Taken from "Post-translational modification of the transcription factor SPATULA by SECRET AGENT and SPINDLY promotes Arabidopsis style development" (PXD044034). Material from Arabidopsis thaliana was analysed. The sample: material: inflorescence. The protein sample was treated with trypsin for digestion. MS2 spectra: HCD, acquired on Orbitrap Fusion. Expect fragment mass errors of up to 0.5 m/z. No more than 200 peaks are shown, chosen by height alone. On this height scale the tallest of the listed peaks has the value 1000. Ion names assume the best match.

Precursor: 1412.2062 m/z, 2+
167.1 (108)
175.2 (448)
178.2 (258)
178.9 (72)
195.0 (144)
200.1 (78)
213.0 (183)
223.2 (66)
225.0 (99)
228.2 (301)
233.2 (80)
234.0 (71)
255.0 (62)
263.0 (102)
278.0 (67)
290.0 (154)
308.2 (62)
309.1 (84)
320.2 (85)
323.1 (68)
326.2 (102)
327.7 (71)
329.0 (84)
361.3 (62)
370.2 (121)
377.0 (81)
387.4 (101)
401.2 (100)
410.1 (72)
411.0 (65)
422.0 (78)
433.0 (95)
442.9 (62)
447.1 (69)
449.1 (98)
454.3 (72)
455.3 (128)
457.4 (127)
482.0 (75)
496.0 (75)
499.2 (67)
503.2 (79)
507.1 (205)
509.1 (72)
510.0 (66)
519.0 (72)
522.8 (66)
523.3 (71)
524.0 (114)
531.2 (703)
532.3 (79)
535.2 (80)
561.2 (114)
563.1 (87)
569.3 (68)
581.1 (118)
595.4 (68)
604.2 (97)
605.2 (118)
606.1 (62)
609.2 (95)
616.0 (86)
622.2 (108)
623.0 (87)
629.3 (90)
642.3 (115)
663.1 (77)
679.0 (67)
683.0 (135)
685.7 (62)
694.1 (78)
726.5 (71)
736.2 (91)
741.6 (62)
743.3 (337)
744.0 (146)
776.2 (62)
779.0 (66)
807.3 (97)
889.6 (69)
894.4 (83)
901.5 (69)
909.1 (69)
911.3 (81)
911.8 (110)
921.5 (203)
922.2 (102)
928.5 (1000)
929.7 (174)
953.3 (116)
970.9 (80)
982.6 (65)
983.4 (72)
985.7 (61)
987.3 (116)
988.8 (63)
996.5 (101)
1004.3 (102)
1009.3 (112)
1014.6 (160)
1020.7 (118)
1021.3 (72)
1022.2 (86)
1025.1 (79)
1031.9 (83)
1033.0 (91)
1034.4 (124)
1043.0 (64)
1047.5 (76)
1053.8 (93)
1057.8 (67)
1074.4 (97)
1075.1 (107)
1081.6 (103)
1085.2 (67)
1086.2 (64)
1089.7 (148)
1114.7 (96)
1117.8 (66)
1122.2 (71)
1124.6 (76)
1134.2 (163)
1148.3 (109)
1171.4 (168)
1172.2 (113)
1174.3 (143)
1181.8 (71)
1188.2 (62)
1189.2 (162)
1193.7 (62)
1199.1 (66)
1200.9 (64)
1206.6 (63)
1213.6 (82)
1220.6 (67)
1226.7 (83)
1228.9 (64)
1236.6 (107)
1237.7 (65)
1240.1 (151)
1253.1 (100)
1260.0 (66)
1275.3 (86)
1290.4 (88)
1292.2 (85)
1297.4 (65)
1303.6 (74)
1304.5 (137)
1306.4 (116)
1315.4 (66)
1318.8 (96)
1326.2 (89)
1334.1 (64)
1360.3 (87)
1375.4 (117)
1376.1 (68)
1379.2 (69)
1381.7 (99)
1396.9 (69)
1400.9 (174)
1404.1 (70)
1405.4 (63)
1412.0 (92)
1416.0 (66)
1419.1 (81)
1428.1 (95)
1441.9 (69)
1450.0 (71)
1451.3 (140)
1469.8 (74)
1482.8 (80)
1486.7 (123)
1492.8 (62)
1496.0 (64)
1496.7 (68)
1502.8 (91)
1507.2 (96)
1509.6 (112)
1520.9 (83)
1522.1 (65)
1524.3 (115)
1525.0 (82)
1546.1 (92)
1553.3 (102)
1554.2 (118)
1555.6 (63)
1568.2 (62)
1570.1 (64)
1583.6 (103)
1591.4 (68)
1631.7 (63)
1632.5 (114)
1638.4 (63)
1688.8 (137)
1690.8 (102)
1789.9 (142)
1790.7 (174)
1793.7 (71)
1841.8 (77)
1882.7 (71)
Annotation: [(175.2, "y1 +R"), (290.0, "y2 +D"), (531.2, "y4 +LK"), (743.3, "y6 +PD"), (928.5, "y8 +GQ"), (1688.8, "y15"), (1789.9, "y16 +T"), (1213.6, "y22^2"), (228.2, "b2 +LN"), (535.2, "b5 +IGH"), (622.2, "b6 +S"), (807.3, "b8 +NA"), (921.5, "b9 +N"), (401.2, "y3-17"), (629.3, "y5-17"), (726.5, "y6-17"), (605.2, "b6-17"), (200.1, "a2"), (370.2, "a4"), (1502.8, "y13 or b15-18"), (532.3, "y4+i"), (606.1, "b6-17+i"), (929.7, "y8+i"), (1790.7, "y16+i")]
Putative IDs:
#1 LNIGHSNANITGEQALFDGQPDLKDR: high
Modifications: none
Elemental formula: C120H191N37O42
Monoisotopic mass: 2822.3947 Da
Intensity explained: 24%
Cleavages seen: 13 of 25
Residues the ladder does not order: L1-N2, I3-G4, N7-A8, G12-D18, G19-Q20, P21-D22, L23-K24